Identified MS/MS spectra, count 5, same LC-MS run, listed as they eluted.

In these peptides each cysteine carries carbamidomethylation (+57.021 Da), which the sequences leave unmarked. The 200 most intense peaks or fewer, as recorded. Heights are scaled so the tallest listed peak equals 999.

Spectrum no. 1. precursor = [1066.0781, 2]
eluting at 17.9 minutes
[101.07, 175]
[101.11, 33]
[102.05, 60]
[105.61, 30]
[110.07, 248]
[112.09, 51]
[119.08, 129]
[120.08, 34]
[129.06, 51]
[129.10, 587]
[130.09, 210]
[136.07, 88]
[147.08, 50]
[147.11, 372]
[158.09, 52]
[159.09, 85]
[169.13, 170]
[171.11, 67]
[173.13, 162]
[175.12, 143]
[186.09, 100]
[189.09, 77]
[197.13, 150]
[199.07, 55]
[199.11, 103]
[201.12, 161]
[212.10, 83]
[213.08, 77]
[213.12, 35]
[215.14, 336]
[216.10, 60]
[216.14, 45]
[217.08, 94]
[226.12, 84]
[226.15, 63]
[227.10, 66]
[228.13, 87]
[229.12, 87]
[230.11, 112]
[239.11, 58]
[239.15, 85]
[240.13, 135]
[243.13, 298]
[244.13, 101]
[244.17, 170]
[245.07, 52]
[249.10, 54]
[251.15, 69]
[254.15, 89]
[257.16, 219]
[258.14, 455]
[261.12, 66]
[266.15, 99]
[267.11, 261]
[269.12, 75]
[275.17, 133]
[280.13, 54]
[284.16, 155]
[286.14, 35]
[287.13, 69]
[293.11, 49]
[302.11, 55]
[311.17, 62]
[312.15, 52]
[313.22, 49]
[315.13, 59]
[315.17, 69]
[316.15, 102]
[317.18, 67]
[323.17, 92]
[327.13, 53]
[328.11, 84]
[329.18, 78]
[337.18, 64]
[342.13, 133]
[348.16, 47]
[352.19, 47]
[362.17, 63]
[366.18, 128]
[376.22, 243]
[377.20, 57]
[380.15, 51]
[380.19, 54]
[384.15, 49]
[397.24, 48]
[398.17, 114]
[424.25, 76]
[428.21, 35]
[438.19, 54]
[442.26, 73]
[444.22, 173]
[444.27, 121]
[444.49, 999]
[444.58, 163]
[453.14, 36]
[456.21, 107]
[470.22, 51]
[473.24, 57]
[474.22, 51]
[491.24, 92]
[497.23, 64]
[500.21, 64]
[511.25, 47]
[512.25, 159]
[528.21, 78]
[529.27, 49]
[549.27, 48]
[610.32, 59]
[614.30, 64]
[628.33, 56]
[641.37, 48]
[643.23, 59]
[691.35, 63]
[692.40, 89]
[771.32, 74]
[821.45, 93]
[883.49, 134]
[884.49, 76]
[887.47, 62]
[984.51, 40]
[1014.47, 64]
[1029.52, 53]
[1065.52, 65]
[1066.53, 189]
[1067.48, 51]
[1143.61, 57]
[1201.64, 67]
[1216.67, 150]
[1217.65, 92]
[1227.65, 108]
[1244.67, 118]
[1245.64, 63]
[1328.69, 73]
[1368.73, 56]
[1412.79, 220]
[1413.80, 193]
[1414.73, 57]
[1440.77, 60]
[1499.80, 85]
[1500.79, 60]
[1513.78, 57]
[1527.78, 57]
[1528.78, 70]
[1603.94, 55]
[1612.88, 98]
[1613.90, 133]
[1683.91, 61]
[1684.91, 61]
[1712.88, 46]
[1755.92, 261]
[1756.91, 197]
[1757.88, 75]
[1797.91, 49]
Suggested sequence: IEGQTVVRPYTPVSLDTQK (90%)
Precursor mass error: +4.5 ppm
Interpreted peaks:
imm(Q): 101.07
imm(K): 101.11
imm(E): 102.05
imm(R-NH3): 112.09
y1-H2O: 129.10
y1-NH3: 130.09
imm(Y): 136.07
y1: 147.11
a2: 215.14
a2 isotope: 216.14
b2: 243.13
y2-H2O: 257.16
y2-NH3: 258.14
internal PVS-H2O: 266.15
internal GQT-H2O: 269.12
y2: 275.17
internal PVS: 284.16
internal GQT: 287.13
internal QTV-H2O: 311.17
internal EGQ: 315.13
internal SLD: 316.15
internal QTV: 329.18
internal PYT: 362.17
y3: 376.22
internal PVSL: 397.24
b4: 428.21
y4-H2O: 473.24
y4-NH3: 474.22
y4: 491.24
b5-H2O: 511.25
b5: 529.27
b6-H2O: 610.32
b6: 628.33
y6: 691.35
b8: 883.49
b8 isotope: 884.49
y8: 887.47
b18-NH3 2+: 984.51
b10: 1143.61
a11: 1216.67
b11-NH3: 1227.65
b11: 1244.67
a13: 1412.79
a13 isotope: 1413.80
b13: 1440.77
b16: 1755.92
b16 isotope: 1756.91

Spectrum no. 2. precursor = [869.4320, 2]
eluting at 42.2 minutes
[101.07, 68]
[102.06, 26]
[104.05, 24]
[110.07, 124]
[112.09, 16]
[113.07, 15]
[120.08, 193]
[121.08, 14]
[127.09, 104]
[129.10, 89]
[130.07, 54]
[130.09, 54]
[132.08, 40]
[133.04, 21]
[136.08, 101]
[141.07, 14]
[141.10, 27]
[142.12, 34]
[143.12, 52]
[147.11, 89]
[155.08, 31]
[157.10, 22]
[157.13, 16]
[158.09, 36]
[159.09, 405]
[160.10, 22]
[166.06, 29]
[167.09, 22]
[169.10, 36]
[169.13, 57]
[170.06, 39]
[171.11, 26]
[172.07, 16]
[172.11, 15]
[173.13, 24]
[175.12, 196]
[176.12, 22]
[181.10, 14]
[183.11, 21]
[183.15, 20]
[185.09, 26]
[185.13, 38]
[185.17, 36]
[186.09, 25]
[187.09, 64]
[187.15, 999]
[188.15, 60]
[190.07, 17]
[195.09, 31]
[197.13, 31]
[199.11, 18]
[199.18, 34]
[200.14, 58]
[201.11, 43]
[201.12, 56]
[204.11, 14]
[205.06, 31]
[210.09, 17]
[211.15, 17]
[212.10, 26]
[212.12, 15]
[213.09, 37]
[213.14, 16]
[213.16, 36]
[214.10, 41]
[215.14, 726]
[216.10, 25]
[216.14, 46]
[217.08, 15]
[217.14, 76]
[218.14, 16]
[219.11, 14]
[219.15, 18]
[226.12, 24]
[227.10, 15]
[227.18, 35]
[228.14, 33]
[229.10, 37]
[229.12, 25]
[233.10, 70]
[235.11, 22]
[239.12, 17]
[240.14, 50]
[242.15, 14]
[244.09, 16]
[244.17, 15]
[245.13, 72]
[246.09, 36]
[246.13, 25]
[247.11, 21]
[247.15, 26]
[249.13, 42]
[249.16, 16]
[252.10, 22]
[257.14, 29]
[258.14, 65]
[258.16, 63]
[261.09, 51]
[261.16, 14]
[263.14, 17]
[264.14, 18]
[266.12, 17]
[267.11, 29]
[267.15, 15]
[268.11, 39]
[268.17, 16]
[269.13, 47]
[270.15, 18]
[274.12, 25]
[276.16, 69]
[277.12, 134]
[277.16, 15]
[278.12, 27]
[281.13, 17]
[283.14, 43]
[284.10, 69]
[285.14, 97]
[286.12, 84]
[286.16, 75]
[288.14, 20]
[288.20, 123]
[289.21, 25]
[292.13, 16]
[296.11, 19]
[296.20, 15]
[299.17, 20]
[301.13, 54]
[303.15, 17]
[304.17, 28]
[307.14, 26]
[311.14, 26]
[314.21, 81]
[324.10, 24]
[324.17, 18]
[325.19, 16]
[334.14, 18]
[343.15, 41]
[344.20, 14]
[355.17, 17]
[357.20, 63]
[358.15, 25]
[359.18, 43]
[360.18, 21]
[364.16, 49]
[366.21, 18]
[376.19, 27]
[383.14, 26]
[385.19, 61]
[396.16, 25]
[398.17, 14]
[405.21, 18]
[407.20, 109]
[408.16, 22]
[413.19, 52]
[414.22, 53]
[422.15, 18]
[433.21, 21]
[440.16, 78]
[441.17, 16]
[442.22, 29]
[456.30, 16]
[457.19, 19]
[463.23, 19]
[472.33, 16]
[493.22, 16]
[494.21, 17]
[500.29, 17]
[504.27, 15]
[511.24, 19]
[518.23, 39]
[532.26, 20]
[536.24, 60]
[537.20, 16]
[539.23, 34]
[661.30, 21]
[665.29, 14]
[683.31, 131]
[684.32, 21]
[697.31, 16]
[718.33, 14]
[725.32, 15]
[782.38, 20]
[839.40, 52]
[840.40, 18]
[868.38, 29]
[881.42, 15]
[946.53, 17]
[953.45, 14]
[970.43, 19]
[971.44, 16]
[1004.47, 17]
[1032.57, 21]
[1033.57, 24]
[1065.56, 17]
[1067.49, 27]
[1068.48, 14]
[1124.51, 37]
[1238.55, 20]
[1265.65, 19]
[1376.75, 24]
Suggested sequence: TIVWNGPMGVFEMEK (99%)
Precursor mass error: +13.1 ppm | Species: Clonorchis sinensis
Interpreted peaks:
imm(E): 102.06
imm(M): 104.05
imm(F): 120.08
imm(F) isotope: 121.08
internal GP-CO: 127.09
y1-H2O: 129.10
y1-NH3: 130.09
y1: 147.11
internal GP: 155.08
internal GV: 157.10
imm(W): 159.09
imm(W) isotope: 160.10
internal NG: 172.07
internal IV-CO: 185.17
a2: 187.15
a2 isotope: 188.15
b2-H2O: 197.13
internal PM-CO: 201.11
internal IV: 213.16
b2: 215.14
b2 isotope: 216.14
internal VF-CO: 219.15
internal PM: 229.10
internal EM-CO: 233.10
internal VF: 247.15
internal FE-CO: 249.13
internal VW-CO: 258.16
internal EM: 261.09
internal NGP: 269.13
y2: 276.16
internal FE: 277.12
internal GPM: 286.12
internal VW: 286.16
internal MGV: 288.14
b3-H2O: 296.20
internal WN: 301.13
internal GVF: 304.17
b3: 314.21
internal GPMG: 343.15
internal WNG: 358.15
internal VFE: 376.19
internal PMGV: 385.19
y3: 407.20
internal FEM: 408.16
internal GVFE: 433.21
b4: 500.29
y4-H2O: 518.23
internal PMGVF: 532.26
y4: 536.24
internal PMGVFE: 661.30
y5-H2O: 665.29
y5: 683.31
y5 isotope: 684.32
y6: 782.38
y7: 839.40
y7 isotope: 840.40
y9: 1067.49
y10: 1124.51

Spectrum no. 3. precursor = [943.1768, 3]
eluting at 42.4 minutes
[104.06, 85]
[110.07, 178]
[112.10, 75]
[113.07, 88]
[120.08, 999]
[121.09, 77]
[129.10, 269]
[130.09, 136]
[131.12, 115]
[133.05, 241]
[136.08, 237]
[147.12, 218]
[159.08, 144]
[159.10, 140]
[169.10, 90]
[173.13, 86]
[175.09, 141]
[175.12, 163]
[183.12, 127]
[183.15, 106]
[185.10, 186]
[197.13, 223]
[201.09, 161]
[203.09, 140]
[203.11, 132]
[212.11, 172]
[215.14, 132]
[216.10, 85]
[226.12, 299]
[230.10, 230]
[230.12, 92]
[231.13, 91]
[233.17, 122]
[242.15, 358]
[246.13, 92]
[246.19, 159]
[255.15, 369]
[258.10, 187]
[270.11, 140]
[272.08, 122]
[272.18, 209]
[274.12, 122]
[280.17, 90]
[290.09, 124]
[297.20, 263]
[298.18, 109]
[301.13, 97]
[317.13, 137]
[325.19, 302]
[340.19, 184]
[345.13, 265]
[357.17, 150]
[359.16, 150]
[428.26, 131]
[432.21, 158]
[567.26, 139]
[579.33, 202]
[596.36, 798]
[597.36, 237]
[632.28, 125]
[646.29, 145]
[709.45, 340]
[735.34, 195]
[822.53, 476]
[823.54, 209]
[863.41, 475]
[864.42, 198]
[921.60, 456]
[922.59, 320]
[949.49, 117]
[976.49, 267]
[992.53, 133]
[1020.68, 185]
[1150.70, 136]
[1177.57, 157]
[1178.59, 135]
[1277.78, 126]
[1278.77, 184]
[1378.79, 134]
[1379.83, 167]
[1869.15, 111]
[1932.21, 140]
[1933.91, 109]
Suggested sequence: VTGHDGPAQLAECLTGAEVVIIPAGVPR (90%)
Precursor mass error: +13.7 ppm
Interpreted peaks:
imm(H): 110.07
imm(C(cam)): 133.05
a2: 173.13
y1: 175.12
b2-H2O: 183.12
internal GPA: 226.12
internal TGA: 230.12
y2-NH3: 255.15
y2: 272.18
internal PAGV: 325.19
b8-H2O 2+: 359.16
y4: 428.26
b9 2+: 432.21
b6: 567.26
y6-NH3: 579.33
y6: 596.36
y6 isotope: 597.36
b7-H2O: 646.29
y7: 709.45
b8: 735.34
y8: 822.53
y8 isotope: 823.54
b9: 863.41
b9 isotope: 864.42
y9: 921.60
b10: 976.49
y10: 1020.68
y13: 1277.78
y13 isotope: 1278.77
y14: 1378.79

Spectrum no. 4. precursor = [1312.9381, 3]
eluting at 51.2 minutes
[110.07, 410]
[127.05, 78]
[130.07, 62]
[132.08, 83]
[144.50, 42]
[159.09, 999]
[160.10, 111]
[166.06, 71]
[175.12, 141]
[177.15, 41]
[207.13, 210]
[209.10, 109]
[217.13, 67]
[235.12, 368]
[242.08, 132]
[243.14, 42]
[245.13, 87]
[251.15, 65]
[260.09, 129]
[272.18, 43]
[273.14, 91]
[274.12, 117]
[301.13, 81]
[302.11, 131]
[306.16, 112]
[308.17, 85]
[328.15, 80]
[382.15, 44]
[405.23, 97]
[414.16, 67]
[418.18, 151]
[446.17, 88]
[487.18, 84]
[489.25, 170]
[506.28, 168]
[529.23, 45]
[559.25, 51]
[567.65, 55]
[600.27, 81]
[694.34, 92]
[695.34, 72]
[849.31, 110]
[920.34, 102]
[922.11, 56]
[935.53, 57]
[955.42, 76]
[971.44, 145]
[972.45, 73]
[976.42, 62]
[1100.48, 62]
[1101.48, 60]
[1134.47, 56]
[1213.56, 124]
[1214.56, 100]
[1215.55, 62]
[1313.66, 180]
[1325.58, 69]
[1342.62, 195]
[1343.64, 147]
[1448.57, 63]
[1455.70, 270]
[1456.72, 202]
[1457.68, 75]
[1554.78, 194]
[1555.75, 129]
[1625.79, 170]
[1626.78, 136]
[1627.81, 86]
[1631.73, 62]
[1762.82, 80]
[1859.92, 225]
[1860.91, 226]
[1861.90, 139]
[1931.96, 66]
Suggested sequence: GSDWLGDQDAIHYMCEQAPHAVIELENYGMPFSR (90%)
Precursor mass error: +14.8 ppm | Species: Clonorchis sinensis
Interpreted peaks:
imm(H): 110.07
b2-H2O: 127.05
imm(W): 159.09
imm(W) isotope: 160.10
y1: 175.12
internal PH-CO: 207.13
internal HA: 209.10
internal PH: 235.12
b3-H2O: 242.08
internal IE: 243.14
y2-NH3: 245.13
internal IH: 251.15
b3: 260.09
internal HY-CO: 273.14
internal DW-CO: 274.12
internal HY: 301.13
internal DW: 302.11
internal APH: 306.16
internal HAV: 308.17
internal PHAV: 405.23
b4: 446.17
y4-NH3: 489.25
y4: 506.28
b5: 559.25
y6: 694.34
y6 isotope: 695.34
y8: 971.44
y8 isotope: 972.45
y9: 1100.48
y9 isotope: 1101.48
y10: 1213.56
y10 isotope: 1214.56
y11-NH3: 1325.58
y11: 1342.62
y12: 1455.70
y12 isotope: 1456.72
y13: 1554.78
y14: 1625.79
y14 isotope: 1626.78
y16: 1859.92
y16 isotope: 1860.91

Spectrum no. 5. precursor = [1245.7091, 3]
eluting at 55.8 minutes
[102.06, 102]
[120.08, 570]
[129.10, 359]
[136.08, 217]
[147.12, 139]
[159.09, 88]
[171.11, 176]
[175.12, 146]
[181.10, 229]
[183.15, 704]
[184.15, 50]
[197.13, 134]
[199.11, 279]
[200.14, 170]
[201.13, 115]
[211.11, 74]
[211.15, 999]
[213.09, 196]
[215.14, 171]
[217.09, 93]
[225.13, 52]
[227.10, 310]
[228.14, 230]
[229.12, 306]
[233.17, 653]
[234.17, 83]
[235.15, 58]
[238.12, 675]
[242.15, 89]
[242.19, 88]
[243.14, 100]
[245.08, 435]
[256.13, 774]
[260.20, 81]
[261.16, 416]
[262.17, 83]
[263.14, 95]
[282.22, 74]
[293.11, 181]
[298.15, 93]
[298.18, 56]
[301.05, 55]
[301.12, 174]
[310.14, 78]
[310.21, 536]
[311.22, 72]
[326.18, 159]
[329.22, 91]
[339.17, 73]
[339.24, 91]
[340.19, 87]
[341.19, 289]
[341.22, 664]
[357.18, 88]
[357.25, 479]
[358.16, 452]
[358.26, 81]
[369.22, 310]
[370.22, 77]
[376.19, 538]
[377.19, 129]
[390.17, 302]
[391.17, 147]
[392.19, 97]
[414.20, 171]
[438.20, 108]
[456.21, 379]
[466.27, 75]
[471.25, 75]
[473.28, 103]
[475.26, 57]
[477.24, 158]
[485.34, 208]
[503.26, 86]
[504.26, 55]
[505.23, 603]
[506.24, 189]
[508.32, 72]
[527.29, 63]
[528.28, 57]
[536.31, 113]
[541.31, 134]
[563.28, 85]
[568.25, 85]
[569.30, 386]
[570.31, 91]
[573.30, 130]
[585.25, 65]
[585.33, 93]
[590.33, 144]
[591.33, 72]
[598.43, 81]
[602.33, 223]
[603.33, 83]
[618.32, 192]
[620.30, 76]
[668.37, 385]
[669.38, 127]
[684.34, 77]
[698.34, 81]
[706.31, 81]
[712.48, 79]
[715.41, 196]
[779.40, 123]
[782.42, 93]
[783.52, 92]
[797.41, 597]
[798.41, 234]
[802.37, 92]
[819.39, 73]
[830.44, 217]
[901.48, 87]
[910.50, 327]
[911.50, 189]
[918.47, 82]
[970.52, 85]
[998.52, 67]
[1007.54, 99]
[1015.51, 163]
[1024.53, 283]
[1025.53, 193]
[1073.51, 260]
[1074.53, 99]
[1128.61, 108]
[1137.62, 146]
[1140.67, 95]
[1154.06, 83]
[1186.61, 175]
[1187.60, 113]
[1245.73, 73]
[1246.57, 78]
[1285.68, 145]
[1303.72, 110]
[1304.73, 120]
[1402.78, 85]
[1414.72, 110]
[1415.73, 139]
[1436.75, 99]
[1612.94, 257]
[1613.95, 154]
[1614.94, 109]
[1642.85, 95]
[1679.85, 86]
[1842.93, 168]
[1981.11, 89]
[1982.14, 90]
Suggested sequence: FLDEIPDKDIVELNIPTGIPLVYELDANLKPIK (99%)
Precursor mass error: +16.6 ppm
Interpreted peaks:
imm(E): 102.06
imm(F): 120.08
y1-H2O: 129.10
imm(Y): 136.08
y1: 147.12
a2: 233.17
internal PTG-H2O: 238.12
internal PTG: 256.13
y2: 260.20
b2: 261.16
b2 isotope: 262.17
internal DAN: 301.12
internal PLV: 310.21
internal PLV isotope: 311.22
y3-H2O: 339.24
internal PDK: 341.19
y3: 357.25
internal LDE: 358.16
y3 isotope: 358.26
internal IPTG: 369.22
b3: 376.19
b3 isotope: 377.19
internal LDAN: 414.20
internal PDKD: 456.21
internal PTGIP: 466.27
internal LDEI: 471.25
internal PLVY: 473.28
y4: 485.34
b4: 505.23
b4 isotope: 506.24
internal PDKDI: 569.30
y5: 598.43
b5: 618.32
internal PDKDIV: 668.37
internal PDKDIV isotope: 669.38
y6: 712.48
y7: 783.52
b9: 1073.51
b9 isotope: 1074.53
y10: 1140.67
b10: 1186.61
b10 isotope: 1187.60
b11: 1285.68
y11: 1303.72
y11 isotope: 1304.73
y12: 1402.78
b12: 1414.72
b12 isotope: 1415.73
y14: 1612.94
y14 isotope: 1613.95
y14 2nd isotope: 1614.94
y18: 1981.11

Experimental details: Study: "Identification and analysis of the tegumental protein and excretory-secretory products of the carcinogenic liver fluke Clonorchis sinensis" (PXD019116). Organisms in this study: Rattus norvegicus and Clonorchis sinensis. Proteome characterisation of adult Clonorchis sinensis liver flukes, a carcinogenic parasite, to find excretory-secretory products, tegument proteins and outer surface proteins. Three fractions were each analysed once: 6-h culture supernatant, sequentially extracted tegument, and surface-biotinylated proteins purified by streptavidin. Proteins in urea lysis buffer were acetone precipitated, reduced, alkylated and trypsin digested, then desalted on Strata X SPE. NanoLC (EASY-nLC 1000, C18) coupled to an LTQ Orbitrap Elite, data-dependent top-20 HCD. Experimental condition: time: adult stage. Proteins were subjected to digestion with trypsin. Data acquired on LTQ Orbitrap Elite.